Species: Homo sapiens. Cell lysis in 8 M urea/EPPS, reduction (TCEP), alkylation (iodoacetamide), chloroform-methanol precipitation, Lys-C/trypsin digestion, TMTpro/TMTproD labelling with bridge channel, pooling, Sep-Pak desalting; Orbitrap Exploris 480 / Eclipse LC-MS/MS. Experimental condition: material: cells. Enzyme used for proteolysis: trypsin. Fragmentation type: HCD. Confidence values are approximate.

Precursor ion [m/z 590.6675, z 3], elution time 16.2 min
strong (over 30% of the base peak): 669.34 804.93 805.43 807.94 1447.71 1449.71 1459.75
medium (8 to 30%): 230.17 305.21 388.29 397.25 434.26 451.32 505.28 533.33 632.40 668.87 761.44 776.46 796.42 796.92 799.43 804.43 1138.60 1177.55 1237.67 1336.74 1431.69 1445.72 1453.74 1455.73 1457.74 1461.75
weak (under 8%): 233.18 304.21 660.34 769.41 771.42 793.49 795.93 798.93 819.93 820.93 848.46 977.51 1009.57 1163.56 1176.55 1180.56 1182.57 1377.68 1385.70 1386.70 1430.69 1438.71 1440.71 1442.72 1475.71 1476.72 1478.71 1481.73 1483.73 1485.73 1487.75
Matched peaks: 451.32 is y1, 304.21 is y2(2+), 793.49 is y4, 397.25 is y4(2+), 1009.57 is y6, 505.28 is y6(2+), 1138.60 is y7, 1237.67 is y8, 1336.74 is y9, 668.87 is y9(2+), 434.26 is b1, 533.33 is b2, 632.40 is b3, 761.44 is b4, 977.51 is b6, 660.34 is b9(2+), 776.46 is y4-NH3, 305.21 is intact tag
Interpretation: [+304.2071]-EVVESEGERK[+304.2071]
Probability: 0.99
Other candidates: none in contention
Modifications: a TMTpro tag on the N-terminus and a TMTpro tag on K10 | Calculated monoisotopic mass: 1768.9816 Da | Matched intensity: 24% | Bonds covered: 7 of 9 | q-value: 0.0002 | Protein: SWI/SNF complex subunit SMARCC2 (SMARCC2, Q8TAQ2) | Neutral mass: 1768.981 Da | Residues whose order the peaks leave open: S5-E6, G7-E8